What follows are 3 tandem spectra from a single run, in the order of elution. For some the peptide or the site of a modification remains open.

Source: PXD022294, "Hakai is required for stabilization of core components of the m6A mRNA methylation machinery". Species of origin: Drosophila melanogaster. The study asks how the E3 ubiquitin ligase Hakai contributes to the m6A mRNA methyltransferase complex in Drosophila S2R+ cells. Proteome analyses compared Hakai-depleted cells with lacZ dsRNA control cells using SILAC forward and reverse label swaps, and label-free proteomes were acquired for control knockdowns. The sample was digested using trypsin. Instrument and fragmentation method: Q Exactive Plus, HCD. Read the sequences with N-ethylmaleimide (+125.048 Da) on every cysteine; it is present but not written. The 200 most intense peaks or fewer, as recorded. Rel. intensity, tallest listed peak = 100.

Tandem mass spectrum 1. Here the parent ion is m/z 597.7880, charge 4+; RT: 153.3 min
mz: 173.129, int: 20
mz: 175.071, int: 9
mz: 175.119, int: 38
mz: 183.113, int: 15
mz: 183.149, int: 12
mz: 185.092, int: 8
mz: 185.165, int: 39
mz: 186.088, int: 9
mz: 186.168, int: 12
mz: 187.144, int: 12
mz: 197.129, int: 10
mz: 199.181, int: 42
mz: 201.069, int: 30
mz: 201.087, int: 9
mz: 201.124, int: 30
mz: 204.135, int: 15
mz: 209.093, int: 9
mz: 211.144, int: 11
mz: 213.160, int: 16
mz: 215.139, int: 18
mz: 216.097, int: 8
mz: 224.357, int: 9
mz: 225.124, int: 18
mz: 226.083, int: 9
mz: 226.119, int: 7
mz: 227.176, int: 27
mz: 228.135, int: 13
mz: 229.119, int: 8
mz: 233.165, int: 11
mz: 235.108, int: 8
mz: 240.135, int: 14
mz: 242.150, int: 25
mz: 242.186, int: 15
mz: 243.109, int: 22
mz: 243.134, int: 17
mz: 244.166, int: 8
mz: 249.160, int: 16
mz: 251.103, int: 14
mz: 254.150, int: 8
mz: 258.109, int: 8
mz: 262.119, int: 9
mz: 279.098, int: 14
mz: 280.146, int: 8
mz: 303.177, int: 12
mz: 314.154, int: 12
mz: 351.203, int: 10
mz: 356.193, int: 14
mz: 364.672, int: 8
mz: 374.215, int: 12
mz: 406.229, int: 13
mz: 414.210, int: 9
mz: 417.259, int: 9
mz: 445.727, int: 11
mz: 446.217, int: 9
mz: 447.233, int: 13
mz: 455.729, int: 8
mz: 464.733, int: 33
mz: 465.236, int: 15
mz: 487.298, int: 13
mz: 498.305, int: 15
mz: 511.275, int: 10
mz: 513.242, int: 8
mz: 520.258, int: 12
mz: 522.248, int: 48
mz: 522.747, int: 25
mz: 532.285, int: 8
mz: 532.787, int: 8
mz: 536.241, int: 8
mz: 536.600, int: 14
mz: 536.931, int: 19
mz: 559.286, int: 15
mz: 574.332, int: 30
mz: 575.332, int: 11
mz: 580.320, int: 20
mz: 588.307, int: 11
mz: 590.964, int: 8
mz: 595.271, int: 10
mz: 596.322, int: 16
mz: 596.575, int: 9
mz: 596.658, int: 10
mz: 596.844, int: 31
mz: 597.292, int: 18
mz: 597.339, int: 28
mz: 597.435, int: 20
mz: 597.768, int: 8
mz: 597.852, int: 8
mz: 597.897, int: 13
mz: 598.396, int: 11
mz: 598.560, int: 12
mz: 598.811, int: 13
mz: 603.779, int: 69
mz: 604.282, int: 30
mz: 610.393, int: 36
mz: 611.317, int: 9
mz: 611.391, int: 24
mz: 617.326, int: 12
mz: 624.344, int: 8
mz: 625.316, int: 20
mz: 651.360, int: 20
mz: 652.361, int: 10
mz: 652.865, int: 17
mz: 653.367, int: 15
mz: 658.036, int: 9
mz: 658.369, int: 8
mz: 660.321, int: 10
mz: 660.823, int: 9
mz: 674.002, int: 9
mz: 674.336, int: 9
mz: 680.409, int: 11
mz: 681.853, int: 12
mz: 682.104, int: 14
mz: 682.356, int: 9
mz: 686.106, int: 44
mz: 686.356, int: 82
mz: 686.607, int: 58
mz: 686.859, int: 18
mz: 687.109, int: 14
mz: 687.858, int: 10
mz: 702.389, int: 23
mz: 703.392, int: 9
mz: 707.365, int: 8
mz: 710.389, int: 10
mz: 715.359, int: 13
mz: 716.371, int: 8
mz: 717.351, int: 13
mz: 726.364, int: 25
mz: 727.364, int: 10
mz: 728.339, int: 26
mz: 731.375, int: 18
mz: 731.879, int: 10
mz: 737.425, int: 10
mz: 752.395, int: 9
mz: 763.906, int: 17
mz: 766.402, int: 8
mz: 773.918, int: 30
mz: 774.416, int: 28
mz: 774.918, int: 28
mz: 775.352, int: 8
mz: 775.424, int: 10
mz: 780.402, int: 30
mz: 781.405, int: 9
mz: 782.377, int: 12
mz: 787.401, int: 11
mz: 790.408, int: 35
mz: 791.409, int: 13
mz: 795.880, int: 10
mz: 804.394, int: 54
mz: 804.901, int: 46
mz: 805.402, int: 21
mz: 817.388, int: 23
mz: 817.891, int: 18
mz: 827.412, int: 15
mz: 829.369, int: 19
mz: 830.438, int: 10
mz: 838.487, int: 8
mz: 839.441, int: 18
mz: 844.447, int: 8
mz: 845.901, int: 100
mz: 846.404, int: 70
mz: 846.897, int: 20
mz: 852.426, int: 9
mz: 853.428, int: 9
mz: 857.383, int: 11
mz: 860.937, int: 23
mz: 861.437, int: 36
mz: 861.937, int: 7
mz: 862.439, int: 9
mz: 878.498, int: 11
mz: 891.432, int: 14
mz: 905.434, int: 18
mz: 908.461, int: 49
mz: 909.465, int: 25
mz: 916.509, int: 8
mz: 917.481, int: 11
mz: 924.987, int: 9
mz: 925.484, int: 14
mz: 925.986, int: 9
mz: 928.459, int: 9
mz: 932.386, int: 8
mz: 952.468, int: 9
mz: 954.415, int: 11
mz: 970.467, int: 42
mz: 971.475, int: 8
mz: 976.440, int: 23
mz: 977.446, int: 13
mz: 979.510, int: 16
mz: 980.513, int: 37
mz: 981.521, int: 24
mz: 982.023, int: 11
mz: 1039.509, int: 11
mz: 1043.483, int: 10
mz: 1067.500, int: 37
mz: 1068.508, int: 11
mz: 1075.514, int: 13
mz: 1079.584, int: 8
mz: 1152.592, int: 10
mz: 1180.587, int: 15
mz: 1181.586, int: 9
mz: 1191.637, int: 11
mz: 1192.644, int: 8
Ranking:
- LIRDICCLYDTTTNHAQR selected as M+2 (almost certain)
PTMs: only the fixed ones; Elemental formula: C101H160N30O33S2; Calculated mass: 2385.1206 Da; Cleavages seen: 14 of 17
Ion assignments: y10++ (603.779), y9++ (522.248), a2 (199.181), y1 (175.119), b7 (1067.500), y8++ (464.733), y10++ isotope (604.282), b2 (227.176), y6 (726.364), y9++ isotope (522.747), y5 (625.316), precursor++++ (597.292), b6 (839.441), b8 (1180.587), y7 (827.412), b4 (498.305), y8++ isotope (465.236), y3 (374.215), y2 (303.177), a7 (1039.509), b7 isotope (1068.508), a8 (1152.592), y10-NH3++ (595.271), y6 isotope (727.364), y9 (1043.483), y4 (511.275), y11++ (660.321), b8 isotope (1181.586), y8 (928.459), y11++ isotope (660.823), y7++ (414.210), y9-H2O++ (513.242), y8-H2O++ (455.729)

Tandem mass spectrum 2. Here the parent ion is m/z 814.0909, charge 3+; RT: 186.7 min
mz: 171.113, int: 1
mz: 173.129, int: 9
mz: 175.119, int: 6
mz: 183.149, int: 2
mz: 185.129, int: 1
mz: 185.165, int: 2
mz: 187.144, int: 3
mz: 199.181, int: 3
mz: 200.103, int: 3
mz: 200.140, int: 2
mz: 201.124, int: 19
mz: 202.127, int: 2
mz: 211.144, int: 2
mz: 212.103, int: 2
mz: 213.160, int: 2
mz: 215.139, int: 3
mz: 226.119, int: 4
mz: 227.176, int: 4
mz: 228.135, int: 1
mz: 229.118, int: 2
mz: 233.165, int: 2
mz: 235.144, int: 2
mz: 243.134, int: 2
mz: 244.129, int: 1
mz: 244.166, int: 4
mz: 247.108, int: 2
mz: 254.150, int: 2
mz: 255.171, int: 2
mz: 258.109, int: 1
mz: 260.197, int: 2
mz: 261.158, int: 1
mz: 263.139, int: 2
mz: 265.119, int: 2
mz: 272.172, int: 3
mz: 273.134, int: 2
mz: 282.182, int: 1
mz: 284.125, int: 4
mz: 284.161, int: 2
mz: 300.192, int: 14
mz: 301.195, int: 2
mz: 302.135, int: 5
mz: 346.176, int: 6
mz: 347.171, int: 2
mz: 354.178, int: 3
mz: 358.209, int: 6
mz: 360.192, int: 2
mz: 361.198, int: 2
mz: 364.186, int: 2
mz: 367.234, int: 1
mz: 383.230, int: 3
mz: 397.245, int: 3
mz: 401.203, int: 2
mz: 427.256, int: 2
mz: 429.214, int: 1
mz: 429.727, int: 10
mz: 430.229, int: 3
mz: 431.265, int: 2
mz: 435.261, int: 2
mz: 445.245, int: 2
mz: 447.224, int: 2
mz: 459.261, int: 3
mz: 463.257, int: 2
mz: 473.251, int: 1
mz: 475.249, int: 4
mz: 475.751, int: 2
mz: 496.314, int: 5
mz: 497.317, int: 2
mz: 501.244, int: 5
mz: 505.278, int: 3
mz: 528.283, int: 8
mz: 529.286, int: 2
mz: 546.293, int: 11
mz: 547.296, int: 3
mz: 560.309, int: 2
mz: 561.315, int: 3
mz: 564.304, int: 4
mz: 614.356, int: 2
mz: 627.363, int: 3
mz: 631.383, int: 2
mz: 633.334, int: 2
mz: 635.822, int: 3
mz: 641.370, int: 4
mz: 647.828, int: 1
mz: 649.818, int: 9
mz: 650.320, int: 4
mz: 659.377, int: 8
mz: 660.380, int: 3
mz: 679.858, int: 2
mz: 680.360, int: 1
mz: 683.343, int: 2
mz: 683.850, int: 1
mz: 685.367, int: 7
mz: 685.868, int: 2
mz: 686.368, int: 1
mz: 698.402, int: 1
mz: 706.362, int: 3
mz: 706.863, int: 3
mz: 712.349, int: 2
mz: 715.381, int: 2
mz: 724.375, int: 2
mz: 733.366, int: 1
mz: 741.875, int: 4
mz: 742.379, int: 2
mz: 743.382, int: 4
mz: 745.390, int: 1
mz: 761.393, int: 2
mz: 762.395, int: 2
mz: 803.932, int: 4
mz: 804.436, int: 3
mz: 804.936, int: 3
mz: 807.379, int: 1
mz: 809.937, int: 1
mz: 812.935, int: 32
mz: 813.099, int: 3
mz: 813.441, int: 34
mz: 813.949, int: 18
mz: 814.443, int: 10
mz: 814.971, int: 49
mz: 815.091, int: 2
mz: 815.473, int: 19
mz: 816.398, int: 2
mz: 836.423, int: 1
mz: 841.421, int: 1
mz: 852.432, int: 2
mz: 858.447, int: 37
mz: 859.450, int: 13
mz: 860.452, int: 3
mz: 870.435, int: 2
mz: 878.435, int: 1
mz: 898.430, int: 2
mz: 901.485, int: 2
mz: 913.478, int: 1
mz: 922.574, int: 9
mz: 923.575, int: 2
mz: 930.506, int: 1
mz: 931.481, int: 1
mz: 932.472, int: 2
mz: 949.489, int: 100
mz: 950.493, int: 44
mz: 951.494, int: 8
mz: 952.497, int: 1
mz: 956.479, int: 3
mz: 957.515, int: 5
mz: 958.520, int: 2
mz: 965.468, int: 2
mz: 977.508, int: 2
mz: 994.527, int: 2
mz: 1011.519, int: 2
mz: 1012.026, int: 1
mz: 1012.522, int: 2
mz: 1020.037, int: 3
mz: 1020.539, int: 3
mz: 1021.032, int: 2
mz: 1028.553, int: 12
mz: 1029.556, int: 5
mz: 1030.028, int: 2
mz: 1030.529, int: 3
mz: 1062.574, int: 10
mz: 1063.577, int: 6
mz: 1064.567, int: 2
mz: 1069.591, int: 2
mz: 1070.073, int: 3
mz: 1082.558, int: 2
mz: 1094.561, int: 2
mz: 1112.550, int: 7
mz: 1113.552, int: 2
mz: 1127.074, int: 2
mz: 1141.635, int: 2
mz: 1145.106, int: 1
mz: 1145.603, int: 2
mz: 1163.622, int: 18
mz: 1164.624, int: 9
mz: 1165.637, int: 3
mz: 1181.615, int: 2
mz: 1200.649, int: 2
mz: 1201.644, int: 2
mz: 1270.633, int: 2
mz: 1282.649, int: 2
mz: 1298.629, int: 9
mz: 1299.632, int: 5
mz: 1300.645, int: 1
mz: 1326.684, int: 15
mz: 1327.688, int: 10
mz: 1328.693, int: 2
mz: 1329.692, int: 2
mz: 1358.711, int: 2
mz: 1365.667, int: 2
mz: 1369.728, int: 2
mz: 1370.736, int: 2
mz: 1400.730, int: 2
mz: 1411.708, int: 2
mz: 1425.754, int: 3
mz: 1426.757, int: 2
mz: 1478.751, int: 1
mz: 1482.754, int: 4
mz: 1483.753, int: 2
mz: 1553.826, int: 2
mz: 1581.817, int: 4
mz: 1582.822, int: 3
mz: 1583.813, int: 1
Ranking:
- DSVVWRPTGNWIAVPQQFPNK selected as M+1 (almost certain)
PTMs: none; Elemental formula: C113H167N31O30; Calculated mass: 2438.2495 Da; Cleavages seen: 13 of 20
Ion assignments: y7 (858.447), y7 isotope (859.450), y9 (1028.553), y7++ (429.727), b11 (1298.629), b11++ (649.818), b10 (1112.550), y3 (358.209), b11 isotope (1299.632), y8 (957.515), int(PQQF) (501.244), y9 isotope (1029.556), b3 (302.135), b6 (743.382), b3-H2O (284.125), b13 (1482.754), b13++ (741.875), b14 (1581.817), b11++ isotope (650.320), int(PQQ) (354.178), y7++ isotope (430.229), y4 (505.278), b12++ (706.362), y17++ isotope (1020.539), b14 isotope (1582.822), y7 2nd isotope (860.452), y17++ (1020.037), b12++ isotope (706.863), y5 (633.334), b10 isotope (1113.552), b4 (401.203), b13 isotope (1483.753), y10 (1141.635), b12 (1411.708), y6 isotope (762.395), y9-NH3 isotope (1012.522), b13++ isotope (742.379), y8 isotope (958.520), a14 (1553.826), a11 (1270.633), y9-NH3 (1011.519), y6 (761.393), y2-NH3 (244.129), b13-NH3++ (733.366), y2 (261.158), y7-NH3 (841.421), b14 2nd isotope (1583.813), b11 2nd isotope (1300.645)

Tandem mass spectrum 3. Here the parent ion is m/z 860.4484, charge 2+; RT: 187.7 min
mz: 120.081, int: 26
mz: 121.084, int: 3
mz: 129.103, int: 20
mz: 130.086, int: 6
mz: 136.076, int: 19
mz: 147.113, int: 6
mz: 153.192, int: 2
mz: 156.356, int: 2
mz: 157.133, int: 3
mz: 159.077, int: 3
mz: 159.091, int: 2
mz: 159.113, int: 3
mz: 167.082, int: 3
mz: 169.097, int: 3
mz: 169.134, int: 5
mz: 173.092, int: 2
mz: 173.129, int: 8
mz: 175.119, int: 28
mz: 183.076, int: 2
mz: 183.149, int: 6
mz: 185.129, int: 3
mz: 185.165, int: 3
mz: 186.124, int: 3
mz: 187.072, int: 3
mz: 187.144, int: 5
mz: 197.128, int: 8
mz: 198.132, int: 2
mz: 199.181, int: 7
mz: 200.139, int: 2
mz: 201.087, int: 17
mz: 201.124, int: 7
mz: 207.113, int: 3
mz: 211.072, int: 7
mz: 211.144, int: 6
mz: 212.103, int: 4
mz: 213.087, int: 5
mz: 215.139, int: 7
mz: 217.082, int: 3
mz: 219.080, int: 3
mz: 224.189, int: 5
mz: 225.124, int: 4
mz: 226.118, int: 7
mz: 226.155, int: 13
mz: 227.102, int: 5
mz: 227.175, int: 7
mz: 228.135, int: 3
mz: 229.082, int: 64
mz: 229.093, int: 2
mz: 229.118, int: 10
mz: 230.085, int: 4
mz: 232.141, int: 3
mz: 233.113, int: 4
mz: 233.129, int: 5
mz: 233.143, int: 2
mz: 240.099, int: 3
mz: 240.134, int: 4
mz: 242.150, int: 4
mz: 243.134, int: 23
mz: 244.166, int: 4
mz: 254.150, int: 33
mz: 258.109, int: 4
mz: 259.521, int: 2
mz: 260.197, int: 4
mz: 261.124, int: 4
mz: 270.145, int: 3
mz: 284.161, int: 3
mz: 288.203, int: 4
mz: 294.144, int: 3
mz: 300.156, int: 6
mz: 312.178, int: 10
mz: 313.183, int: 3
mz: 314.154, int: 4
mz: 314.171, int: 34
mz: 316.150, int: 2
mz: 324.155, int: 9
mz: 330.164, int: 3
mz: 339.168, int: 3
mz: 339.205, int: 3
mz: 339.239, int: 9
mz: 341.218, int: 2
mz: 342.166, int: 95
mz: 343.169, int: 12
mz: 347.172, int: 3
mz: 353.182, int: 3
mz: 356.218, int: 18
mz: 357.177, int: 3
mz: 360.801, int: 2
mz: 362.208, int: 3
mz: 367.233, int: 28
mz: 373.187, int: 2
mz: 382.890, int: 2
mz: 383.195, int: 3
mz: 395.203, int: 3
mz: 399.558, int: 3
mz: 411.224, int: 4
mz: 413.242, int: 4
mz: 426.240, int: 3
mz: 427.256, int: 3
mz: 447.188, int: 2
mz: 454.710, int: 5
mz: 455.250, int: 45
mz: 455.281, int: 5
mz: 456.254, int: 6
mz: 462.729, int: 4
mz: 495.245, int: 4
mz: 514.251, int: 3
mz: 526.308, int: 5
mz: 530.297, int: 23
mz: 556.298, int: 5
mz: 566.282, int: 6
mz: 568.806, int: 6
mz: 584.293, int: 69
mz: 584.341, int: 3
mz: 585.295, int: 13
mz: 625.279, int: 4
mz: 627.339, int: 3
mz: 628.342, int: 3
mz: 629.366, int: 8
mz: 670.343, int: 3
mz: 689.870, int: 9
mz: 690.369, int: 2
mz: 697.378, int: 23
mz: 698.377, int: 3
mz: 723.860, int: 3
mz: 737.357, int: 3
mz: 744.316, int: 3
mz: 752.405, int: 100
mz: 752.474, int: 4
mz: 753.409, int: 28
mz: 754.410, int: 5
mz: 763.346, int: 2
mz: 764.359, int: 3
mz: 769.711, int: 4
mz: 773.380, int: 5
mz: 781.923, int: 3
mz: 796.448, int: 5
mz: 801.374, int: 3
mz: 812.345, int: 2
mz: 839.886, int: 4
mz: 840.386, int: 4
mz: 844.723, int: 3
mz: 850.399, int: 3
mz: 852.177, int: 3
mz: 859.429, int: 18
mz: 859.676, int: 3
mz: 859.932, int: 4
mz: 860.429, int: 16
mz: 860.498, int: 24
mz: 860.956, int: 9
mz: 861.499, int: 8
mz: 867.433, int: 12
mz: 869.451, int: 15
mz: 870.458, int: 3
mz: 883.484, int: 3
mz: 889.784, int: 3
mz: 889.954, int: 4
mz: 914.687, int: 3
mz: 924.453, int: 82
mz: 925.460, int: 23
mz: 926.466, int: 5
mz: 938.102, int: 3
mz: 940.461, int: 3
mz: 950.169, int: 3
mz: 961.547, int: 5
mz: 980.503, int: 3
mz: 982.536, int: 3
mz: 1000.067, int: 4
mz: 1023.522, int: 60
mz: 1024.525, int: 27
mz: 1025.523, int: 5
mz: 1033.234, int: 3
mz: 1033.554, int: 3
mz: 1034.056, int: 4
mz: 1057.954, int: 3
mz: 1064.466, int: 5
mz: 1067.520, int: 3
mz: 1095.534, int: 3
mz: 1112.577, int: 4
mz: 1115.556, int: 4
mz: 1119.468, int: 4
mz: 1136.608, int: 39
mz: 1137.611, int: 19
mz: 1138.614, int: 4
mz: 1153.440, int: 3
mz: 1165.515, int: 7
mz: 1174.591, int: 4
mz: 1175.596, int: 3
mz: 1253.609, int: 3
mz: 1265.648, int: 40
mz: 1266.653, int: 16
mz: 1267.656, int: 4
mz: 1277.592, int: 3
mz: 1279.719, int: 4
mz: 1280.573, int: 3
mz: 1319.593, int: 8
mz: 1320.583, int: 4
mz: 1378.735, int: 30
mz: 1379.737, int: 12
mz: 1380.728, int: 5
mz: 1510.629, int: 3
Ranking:
- (+42.01)-DAILEIVGDPETLHR (more likely than not)
Ion assignments: y6 (752.405), b3 (342.166), y8 (924.453), b5 (584.293), b2 (229.082), y9 (1023.522), b4 (455.250), y11 (1265.648), y10 (1136.608), a3 (314.171), y12 (1378.735), y6 isotope (753.409), y1 (175.119), y9 isotope (1024.525), y8 isotope (925.460), int(LE) (243.134), b6 (697.378), y10 isotope (1137.611), int(ILE) (356.218), a2 (201.087), y11 isotope (1266.653), b5 isotope (585.295), y12 isotope (1379.737), b3 isotope (343.169), y7 (867.433), y2 (312.178), y12++ (689.870), b3-H2O (324.155), int(TL-H2O) (197.128), int(TL) (215.139), int(IL) (227.175), int(IL-CO) (199.181), b2-H2O (211.072), y10++ (568.806), b4 isotope (456.254), b5-H2O (566.282), b7 (796.448), y4 (526.308), a5 (556.298), y6 2nd isotope (754.410), int(TL-CO) (187.144), y8 2nd isotope (926.466), int(PE) (227.102), int(DP) (213.087), y9 2nd isotope (1025.523), y11 2nd isotope (1267.656), b2 isotope (230.085), y10 2nd isotope (1138.614), int(LE-H2O) (225.124), y8++ (462.729), b6 isotope (698.377), y7-NH3 (850.399), a4 (427.256), y2 isotope (313.183), int(AI) (185.129), int(AI-CO) (157.133), y12++ isotope (690.369), int(TL-H2O) isotope (198.132)